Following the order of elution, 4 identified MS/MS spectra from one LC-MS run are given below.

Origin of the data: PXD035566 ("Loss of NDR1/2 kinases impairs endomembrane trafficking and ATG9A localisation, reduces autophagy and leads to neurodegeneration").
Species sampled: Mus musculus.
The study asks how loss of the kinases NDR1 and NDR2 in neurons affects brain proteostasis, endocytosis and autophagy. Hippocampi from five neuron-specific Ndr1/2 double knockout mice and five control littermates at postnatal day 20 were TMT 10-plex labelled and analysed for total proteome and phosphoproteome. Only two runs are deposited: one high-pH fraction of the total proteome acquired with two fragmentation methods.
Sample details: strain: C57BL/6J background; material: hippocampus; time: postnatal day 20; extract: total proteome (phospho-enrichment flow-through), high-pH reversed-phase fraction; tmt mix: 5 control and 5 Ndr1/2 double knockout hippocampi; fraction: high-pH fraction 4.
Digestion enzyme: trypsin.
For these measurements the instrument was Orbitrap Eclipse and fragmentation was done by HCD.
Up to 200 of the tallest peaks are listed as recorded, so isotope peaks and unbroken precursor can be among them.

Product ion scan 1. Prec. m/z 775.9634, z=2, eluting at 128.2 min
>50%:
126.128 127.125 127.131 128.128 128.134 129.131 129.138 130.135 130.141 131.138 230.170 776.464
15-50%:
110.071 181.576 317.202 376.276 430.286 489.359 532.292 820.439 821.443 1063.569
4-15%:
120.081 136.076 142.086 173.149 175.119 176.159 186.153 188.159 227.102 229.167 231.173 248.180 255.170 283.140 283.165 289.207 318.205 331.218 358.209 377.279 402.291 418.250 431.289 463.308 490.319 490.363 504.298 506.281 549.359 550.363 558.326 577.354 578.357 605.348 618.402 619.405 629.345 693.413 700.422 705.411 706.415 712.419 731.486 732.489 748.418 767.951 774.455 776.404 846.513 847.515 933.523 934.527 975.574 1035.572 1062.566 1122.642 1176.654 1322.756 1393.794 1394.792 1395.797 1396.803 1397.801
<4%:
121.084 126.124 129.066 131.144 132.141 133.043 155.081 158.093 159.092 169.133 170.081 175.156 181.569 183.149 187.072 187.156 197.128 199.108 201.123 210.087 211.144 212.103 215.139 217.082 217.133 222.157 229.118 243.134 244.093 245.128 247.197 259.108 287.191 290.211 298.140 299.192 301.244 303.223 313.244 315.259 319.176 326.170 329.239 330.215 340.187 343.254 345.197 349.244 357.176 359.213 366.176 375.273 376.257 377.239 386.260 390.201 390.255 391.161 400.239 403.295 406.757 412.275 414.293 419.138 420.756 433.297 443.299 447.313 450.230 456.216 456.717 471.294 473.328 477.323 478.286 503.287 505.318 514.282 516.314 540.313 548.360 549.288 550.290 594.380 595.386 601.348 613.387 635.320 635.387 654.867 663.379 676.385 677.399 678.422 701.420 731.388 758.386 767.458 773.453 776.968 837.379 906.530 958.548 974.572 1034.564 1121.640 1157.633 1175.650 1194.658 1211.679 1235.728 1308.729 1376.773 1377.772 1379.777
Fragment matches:
m/z 230.170: intact tag
m/z 127.125: reporter ion
m/z 130.135: reporter ion
m/z 129.131: reporter ion
m/z 126.128: reporter ion
m/z 129.138: reporter ion
m/z 128.128: reporter ion
m/z 127.131: reporter ion
m/z 131.138: reporter ion
m/z 130.141: reporter ion
m/z 128.134: reporter ion
m/z 376.276: y1
m/z 317.202: b1
m/z 821.443: b5 iso1
m/z 820.439: b5
m/z 430.286: b2
m/z 489.359: y2
m/z 577.354: b3
m/z 120.081: immonium F
m/z 402.291: a2
m/z 731.486: y4
m/z 289.207: a1
m/z 618.402: y3
m/z 578.357: b3 iso1
m/z 231.173: intact tag iso1
m/z 490.363: y2 iso1
m/z 377.279: y1 iso1
m/z 1062.566: b7
m/z 431.289: b2 iso1
m/z 619.405: y3 iso1
m/z 846.513: y5
m/z 549.359: a3
m/z 847.515: y5 iso1
m/z 318.205: b1 iso1
m/z 705.411: b4
m/z 933.523: b6
m/z 550.363: a3 iso1
m/z 403.295: a2 iso1
m/z 974.572: y6
m/z 391.161: internal-FQD
m/z 412.275: b2-18
m/z 131.144: reporter ion
m/z 1121.640: y7
m/z 132.141: reporter ion iso1
m/z 1034.564: a7
m/z 1175.650: b8
m/z 357.176: internal-QDL
m/z 126.124: reporter ion
m/z 121.084: immonium F iso1
m/z 1157.633: b8-18
m/z 290.211: a1 iso1
Top hit: [TMT6plex]-SLFQDLELK[TMT6plex]
Match confidence: 0.99

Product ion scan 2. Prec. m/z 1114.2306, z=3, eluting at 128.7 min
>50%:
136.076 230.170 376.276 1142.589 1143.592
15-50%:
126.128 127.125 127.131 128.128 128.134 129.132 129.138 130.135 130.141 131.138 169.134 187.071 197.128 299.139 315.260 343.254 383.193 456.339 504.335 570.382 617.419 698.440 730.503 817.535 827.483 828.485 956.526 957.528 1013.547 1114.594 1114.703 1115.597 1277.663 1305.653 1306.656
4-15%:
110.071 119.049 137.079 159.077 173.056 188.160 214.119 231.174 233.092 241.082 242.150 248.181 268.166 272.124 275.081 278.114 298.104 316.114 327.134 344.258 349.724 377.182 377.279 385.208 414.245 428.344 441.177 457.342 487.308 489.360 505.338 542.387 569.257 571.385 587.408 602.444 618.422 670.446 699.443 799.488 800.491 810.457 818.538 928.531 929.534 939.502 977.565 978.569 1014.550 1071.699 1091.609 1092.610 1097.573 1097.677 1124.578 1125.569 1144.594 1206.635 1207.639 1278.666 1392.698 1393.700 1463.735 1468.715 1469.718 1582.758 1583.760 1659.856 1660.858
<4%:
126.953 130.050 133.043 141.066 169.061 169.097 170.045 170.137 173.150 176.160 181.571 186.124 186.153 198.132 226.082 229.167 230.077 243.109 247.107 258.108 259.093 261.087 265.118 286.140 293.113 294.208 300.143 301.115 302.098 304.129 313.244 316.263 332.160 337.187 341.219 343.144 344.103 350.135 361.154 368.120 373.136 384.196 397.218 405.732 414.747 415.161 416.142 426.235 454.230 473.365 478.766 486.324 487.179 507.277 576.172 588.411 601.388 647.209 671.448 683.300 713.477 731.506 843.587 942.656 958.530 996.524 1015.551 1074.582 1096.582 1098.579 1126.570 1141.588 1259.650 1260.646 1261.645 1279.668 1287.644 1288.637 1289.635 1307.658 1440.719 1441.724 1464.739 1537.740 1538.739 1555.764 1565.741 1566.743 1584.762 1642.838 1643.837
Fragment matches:
m/z 136.076: immonium Y
m/z 1142.589: b8
m/z 230.170: intact tag
m/z 376.276: y1
m/z 1143.592: b8 iso1
m/z 504.335: y2
m/z 827.483: b5
m/z 343.254: b1
m/z 617.419: y3
m/z 956.526: b6
m/z 570.382: b3
m/z 698.440: b4
m/z 126.128: reporter ion
m/z 169.134: internal-VP-28
m/z 456.339: b2
m/z 127.125: reporter ion
m/z 130.135: reporter ion
m/z 128.128: reporter ion
m/z 127.131: reporter ion
m/z 1114.594: a8
m/z 128.134: reporter ion
m/z 1013.547: b7
m/z 129.138: reporter ion
m/z 129.132: reporter ion
m/z 1305.653: b9
m/z 131.138: reporter ion
m/z 130.141: reporter ion
m/z 197.128: internal-VP
m/z 730.503: y4
m/z 1306.656: b9 iso1
m/z 828.485: b5 iso1
m/z 383.193: internal-PVAD
m/z 957.528: b6 iso1
m/z 315.260: a1
m/z 817.535: y5
m/z 187.071: internal-EG
m/z 1277.663: y9
m/z 1115.597: a8 iso1
m/z 299.139: internal-YY-28
m/z 1014.550: b7 iso1
m/z 670.446: a4
m/z 799.488: a5
m/z 699.443: b4 iso1
m/z 1278.666: y9 iso1
m/z 1091.609: y7
m/z 487.308: y2-17
m/z 278.114: internal-YN
m/z 1583.760: b11 iso1
m/z 618.422: y3 iso1
m/z 1582.758: b11
m/z 268.166: internal-PVA
m/z 928.531: a6
m/z 977.565: y6
m/z 1144.594: b8 iso2
m/z 818.538: y5 iso1
m/z 505.338: y2 iso1
m/z 457.342: b2 iso1
m/z 569.257: internal-PVADAD
m/z 1660.858: y13 iso1
m/z 1125.569: b8-17
m/z 377.279: y1 iso1
m/z 1659.856: y13
m/z 298.104: internal-EEG-18
m/z 571.385: b3 iso1
m/z 137.079: immonium Y iso1
m/z 1468.715: b10
m/z 1124.578: b8-18
m/z 1092.610: y7 iso1
m/z 1469.718: b10 iso1
m/z 231.174: intact tag iso1
m/z 214.119: internal-NV
m/z 1206.635: y8
m/z 316.114: internal-EEG
m/z 344.258: b1 iso1
m/z 428.344: a2
m/z 1207.639: y8 iso1
m/z 1392.698: y10
m/z 327.134: internal-YY
m/z 1463.735: y11
m/z 978.569: y6 iso1
m/z 159.077: internal-EG-28
m/z 242.150: internal-LQ
m/z 377.182: internal-YNV
m/z 800.491: a5 iso1
m/z 275.081: internal-NC[Carbamidomethyl]
m/z 441.177: internal-YYN
m/z 929.534: a6 iso1
m/z 1393.700: y10 iso1
m/z 810.457: b5-17
m/z 542.387: a3
m/z 241.082: internal-EE-18
m/z 939.502: b6-17
m/z 1260.646: y9-17
m/z 1464.739: y11 iso1
m/z 731.506: y4 iso1
m/z 486.324: y2-18
m/z 1307.658: b9 iso2
m/z 258.108: internal-QE
m/z 454.230: internal-PVADA
m/z 1440.719: a10
m/z 1288.637: b9-17
m/z 186.124: internal-NV-28
m/z 384.196: internal-PVAD iso1
m/z 996.524: b7-17
m/z 713.477: y4-17
m/z 1287.644: b9-18
m/z 1126.570: b8-17 iso1
m/z 671.448: a4 iso1
m/z 350.135: internal-GEY
m/z 343.144: internal-C[Carbamidomethyl]SL-18
m/z 373.136: internal-ADAD
m/z 169.061: internal-EG-18
m/z 416.142: internal-DADN
m/z 259.093: internal-EE
m/z 230.077: internal-DN
m/z 316.263: a1 iso1
m/z 1584.762: b11 iso2
m/z 1279.668: y9 iso2
m/z 361.154: internal-C[Carbamidomethyl]SL
m/z 1074.582: y7-17
m/z 265.118: internal-EY-28
m/z 293.113: internal-EY
m/z 170.137: internal-VP-28 iso1
m/z 958.530: b6 iso2
m/z 302.098: internal-DAD
m/z 1015.551: b7 iso2
m/z 1261.645: y9-17 iso1
m/z 1565.741: b11-17
m/z 301.115: internal-ADN
m/z 1566.743: b11-17 iso1
m/z 1289.635: b9-17 iso1
m/z 1441.724: a10 iso1
m/z 198.132: internal-VP iso1
m/z 286.140: internal-VAD
m/z 1642.838: y13-17
m/z 1643.837: y13-17 iso1
m/z 300.143: internal-YY-28 iso1
m/z 243.109: internal-NQ
m/z 133.043: immonium C(cam)
Top hit: [TMT6plex]-LLNQEEGEYYNVPVADADNC[Carbamidomethyl]SLLQK[TMT6plex]
Match confidence: 0.99

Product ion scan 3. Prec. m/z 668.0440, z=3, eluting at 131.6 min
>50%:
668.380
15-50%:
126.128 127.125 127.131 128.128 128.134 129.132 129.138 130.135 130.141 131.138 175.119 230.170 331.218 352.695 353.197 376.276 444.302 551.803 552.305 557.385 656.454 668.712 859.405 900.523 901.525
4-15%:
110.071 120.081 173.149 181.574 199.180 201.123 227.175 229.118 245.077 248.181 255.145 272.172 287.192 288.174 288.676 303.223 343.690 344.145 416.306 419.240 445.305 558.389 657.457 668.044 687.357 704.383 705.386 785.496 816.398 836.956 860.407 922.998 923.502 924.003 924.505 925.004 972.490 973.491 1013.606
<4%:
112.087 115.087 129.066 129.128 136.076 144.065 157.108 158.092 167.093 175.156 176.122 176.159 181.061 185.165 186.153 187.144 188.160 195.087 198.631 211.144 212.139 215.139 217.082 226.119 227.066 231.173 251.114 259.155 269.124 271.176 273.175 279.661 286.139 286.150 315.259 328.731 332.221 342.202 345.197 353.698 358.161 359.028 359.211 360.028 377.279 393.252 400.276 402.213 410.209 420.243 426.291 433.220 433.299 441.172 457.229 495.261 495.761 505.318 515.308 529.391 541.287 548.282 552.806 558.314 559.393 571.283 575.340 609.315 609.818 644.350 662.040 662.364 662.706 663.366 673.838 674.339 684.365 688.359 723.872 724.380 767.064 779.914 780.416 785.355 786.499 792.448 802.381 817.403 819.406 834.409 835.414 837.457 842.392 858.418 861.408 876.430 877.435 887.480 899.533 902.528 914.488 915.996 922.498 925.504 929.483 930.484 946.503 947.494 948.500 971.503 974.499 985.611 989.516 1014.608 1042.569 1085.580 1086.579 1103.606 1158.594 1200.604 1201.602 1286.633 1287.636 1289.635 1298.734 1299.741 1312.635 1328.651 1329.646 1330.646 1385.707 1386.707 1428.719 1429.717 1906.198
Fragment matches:
m/z 900.523: b6
m/z 557.385: b3
m/z 230.170: intact tag
m/z 352.695: y5^2+
m/z 444.302: b2
m/z 901.525: b6 iso1
m/z 130.135: reporter ion
m/z 127.125: reporter ion
m/z 551.803: y9^2+
m/z 126.128: reporter ion
m/z 656.454: b4
m/z 353.197: y5^2+ iso1
m/z 131.138: reporter ion
m/z 127.131: reporter ion
m/z 552.305: y9^2+ iso1
m/z 859.405: y7-17
m/z 128.128: reporter ion
m/z 129.132: reporter ion
m/z 129.138: reporter ion
m/z 128.134: reporter ion
m/z 130.141: reporter ion
m/z 331.218: b1
m/z 175.119: y1
m/z 558.389: b3 iso1
m/z 272.172: y2
m/z 419.240: y3
m/z 860.407: y7-17 iso1
m/z 687.357: y5-17
m/z 972.490: y8-17
m/z 288.174: y4^2+
m/z 668.044: precursor^3+
m/z 657.457: b4 iso1
m/z 973.491: y8-17 iso1
m/z 255.145: y2-17
m/z 120.081: immonium F
m/z 445.305: b2 iso1
m/z 785.496: b5
m/z 245.077: internal-ED
m/z 303.223: a1
m/z 704.383: y5
m/z 199.180: internal-LL-28
m/z 229.118: internal-VE
m/z 344.145: internal-VED
m/z 288.676: y4^2+ iso1
m/z 201.123: internal-VE-28
m/z 343.690: y5-18^2+
m/z 227.175: internal-LL
m/z 1013.606: b7
m/z 416.306: a2
m/z 609.818: y10^2+ iso1
m/z 552.806: y9^2+ iso2
m/z 902.528: b6 iso2
m/z 688.359: y5-17 iso1
m/z 786.499: b5 iso1
m/z 1330.646: y11-17 iso1
m/z 1086.579: y9-17 iso1
m/z 529.391: a3
m/z 876.430: y7
m/z 402.213: y3-17
m/z 420.243: y3 iso1
m/z 1329.646: y11-17
m/z 1200.604: y10-17
m/z 780.416: y13^2+ iso1
m/z 861.408: y7-17 iso2
m/z 112.087: immonium R-17
m/z 558.314: y4-17
m/z 1085.580: y9-17
m/z 877.435: y7 iso1
m/z 609.315: y10^2+
m/z 662.364: precursor-17^3+
m/z 332.221: b1 iso1
m/z 231.173: intact tag iso1
m/z 1299.741: b10 iso1
m/z 495.261: y8^2+
m/z 1298.734: b10
m/z 1429.717: y12-17 iso1
m/z 353.698: y5^2+ iso2
m/z 286.150: internal-ER
m/z 279.661: y4-17^2+
m/z 1201.602: y10-17 iso1
m/z 1014.608: b7 iso1
m/z 227.066: internal-ED-18
m/z 575.340: y4
m/z 410.209: y6^2+
m/z 158.092: y1-17
m/z 495.761: y8^2+ iso1
m/z 273.175: y2 iso1
m/z 858.418: y7-18
m/z 358.161: internal-EDI
m/z 559.393: b3 iso2
m/z 426.291: b2-18
m/z 457.229: internal-LVED
m/z 779.914: y13^2+
m/z 342.202: internal-LVE
m/z 1428.719: y12-17
m/z 974.499: y8-17 iso2
m/z 802.381: y6-17
m/z 674.339: y11^2+ iso1
m/z 792.448: b12^2+
m/z 819.406: y6
m/z 673.838: y11^2+
m/z 176.122: y1 iso1
m/z 1328.651: y11-18
m/z 989.516: y8
m/z 157.108: y1-18
m/z 433.220: internal-ERF
m/z 662.040: precursor-18^3+
m/z 286.139: internal-LGD
m/z 129.128: reporter ion
m/z 985.611: a7
m/z 217.082: internal-ED-28
m/z 971.503: y8-18
Top hit: [TMT6plex]-TLLVEDILGDERFPR
Match confidence: 0.99

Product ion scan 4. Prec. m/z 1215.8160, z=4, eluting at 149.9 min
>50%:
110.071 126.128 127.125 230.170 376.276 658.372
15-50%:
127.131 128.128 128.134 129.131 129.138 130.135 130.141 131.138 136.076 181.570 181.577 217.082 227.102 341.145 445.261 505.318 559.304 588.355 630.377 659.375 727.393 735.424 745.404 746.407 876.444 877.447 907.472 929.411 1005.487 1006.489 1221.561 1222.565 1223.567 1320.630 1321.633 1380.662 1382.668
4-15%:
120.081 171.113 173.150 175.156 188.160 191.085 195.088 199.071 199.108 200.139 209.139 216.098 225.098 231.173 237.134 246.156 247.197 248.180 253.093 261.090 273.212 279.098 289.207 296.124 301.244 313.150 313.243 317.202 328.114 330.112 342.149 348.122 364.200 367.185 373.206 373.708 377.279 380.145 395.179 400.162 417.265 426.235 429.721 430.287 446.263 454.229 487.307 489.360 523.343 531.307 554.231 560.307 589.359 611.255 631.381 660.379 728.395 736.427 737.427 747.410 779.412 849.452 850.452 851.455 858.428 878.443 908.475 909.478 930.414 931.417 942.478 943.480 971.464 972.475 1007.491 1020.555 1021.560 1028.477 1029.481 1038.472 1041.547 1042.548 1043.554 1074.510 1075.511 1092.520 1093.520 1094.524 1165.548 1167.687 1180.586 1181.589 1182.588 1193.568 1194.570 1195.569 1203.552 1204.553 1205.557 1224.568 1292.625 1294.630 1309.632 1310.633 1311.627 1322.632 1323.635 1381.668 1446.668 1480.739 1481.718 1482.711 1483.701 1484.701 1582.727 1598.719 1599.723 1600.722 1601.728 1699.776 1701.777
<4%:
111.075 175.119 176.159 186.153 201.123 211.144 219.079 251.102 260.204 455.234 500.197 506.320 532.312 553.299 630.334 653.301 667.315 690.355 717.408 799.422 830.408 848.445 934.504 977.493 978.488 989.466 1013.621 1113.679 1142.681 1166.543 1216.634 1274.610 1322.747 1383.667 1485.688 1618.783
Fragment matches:
m/z 230.170: intact tag
m/z 110.071: immonium H
m/z 127.125: reporter ion
m/z 126.128: reporter ion
m/z 376.276: y1
m/z 658.372: b4
m/z 129.131: reporter ion
m/z 745.404: b5
m/z 559.304: b3
m/z 127.131: reporter ion
m/z 341.145: internal-PEN
m/z 128.128: reporter ion
m/z 130.135: reporter ion
m/z 1222.565: b9 iso1
m/z 131.138: reporter ion
m/z 128.134: reporter ion
m/z 735.424: y4-64
m/z 1221.561: b9
m/z 129.138: reporter ion
m/z 130.141: reporter ion
m/z 659.375: b4 iso1
m/z 1005.487: b7
m/z 1223.567: b9 iso2
m/z 445.261: b2
m/z 746.407: b5 iso1
m/z 876.444: b6
m/z 1006.489: b7 iso1
m/z 727.393: b5-18
m/z 630.377: a4
m/z 907.472: y6-64
m/z 1321.633: b10 iso1
m/z 136.076: immonium Y
m/z 1320.630: b10
m/z 505.318: y2
m/z 588.355: y3-64
m/z 1380.662: y10-64
m/z 877.447: b6 iso1
m/z 1382.668: y10-64 iso2
m/z 317.202: b1
m/z 736.427: y4-64 iso1
m/z 454.229: internal-PENI
m/z 908.475: y6-64 iso1
m/z 560.307: b3 iso1
m/z 1381.668: y10-64 iso1
m/z 1322.632: b10 iso2
m/z 1599.723: b12 iso1
m/z 1007.491: b7 iso2
m/z 1093.520: b8 iso1
m/z 1092.520: b8
m/z 231.173: intact tag iso1
m/z 1205.557: b9-18 iso2
m/z 1193.568: a9
m/z 1224.568: b9 iso3
m/z 1598.719: b12
m/z 1323.635: b10 iso3
m/z 377.279: y1 iso1
m/z 878.443: b6 iso2
m/z 1203.552: b9-18
m/z 1074.510: b8-18
m/z 1181.589: y8-64 iso1
m/z 850.452: y5-64
m/z 631.381: a4 iso1
m/z 1180.586: y8-64
m/z 660.379: b4 iso2
m/z 1484.701: b11 iso1
m/z 1483.701: b11
m/z 1204.553: b9-18 iso1
m/z 531.307: a3
m/z 747.410: b5 iso2
m/z 400.162: internal-FDH
m/z 120.081: immonium F
m/z 1075.511: b8-18 iso1
m/z 851.455: y5-64 iso1
m/z 728.395: b5-18 iso1
m/z 589.359: y3-64 iso1
m/z 342.149: internal-PEN iso1
m/z 1309.632: y9-64
m/z 348.122: internal-SME
m/z 1310.633: y9-64 iso1
m/z 737.427: y4-64 iso2
m/z 1194.570: a9 iso1
m/z 446.263: b2 iso1
m/z 1699.776: b13
m/z 1182.588: y8-64 iso2
m/z 1600.722: b12 iso2
m/z 1020.555: y7-64
m/z 1601.728: b12 iso3
m/z 289.207: a1
m/z 858.428: b6-18
m/z 487.307: y2-18
m/z 1195.569: a9 iso2
m/z 380.145: internal-YDT
m/z 417.265: a2
m/z 849.452: a6 iso1
m/z 1094.524: b8 iso2
m/z 330.112: internal-SME-18
m/z 1311.627: y9-64 iso2
m/z 971.464: y6
m/z 909.478: y6-64 iso2
m/z 455.234: internal-PENI iso1
m/z 978.488: a7 iso1
m/z 848.445: a6
m/z 717.408: a5
m/z 111.075: immonium H iso1
m/z 553.299: internal-PENIV
m/z 532.312: a3 iso1
m/z 690.355: internal-PENIVH
m/z 799.422: y4
m/z 1383.667: y10-64 iso3
m/z 506.320: y2 iso1
m/z 977.493: a7
Top hit: [TMT6plex]-SQNVSMESEVYDTPENIVHGSGSQLFDHVAEC[Carbamidomethyl]LGDFM[Oxidation]EK[TMT6plex]
Match confidence: 0.90